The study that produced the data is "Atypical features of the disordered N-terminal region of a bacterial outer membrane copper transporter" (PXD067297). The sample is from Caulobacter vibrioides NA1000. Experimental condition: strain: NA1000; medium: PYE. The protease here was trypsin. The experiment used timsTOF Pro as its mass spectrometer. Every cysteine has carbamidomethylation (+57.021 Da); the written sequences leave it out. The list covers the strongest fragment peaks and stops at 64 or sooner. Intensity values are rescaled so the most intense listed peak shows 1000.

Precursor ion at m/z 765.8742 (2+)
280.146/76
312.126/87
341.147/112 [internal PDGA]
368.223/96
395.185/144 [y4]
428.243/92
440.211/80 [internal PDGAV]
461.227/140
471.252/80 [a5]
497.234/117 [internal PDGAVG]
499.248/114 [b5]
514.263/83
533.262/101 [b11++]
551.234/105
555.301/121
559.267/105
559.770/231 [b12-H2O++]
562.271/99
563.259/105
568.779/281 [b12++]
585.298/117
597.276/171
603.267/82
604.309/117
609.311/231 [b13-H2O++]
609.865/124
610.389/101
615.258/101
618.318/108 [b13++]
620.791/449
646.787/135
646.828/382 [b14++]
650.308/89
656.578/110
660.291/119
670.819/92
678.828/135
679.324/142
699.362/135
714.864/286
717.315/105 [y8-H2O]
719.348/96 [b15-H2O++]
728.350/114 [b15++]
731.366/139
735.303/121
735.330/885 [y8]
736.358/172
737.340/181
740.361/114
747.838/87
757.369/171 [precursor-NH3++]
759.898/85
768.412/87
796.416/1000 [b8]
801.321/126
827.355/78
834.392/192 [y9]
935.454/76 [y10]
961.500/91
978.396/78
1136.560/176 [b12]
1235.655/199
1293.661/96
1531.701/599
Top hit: KPSADPTVPDGAVGYG
Match confidence: 0.99
PTMs: none
Chemical formula: C67H103N17O24
Monoisotopic mass: 1529.7362 Da
Error: -1.5 ppm
Matched intensity: 45%
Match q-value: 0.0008
Protein: Probable cytosol aminopeptidase (pepA, Q9A7M9)
Position in protein: 464-479
Species: Caulobacter vibrioides
Neutral mass: 1529.734 Da
Order not shown by the fragments: K1-D5, P9-G11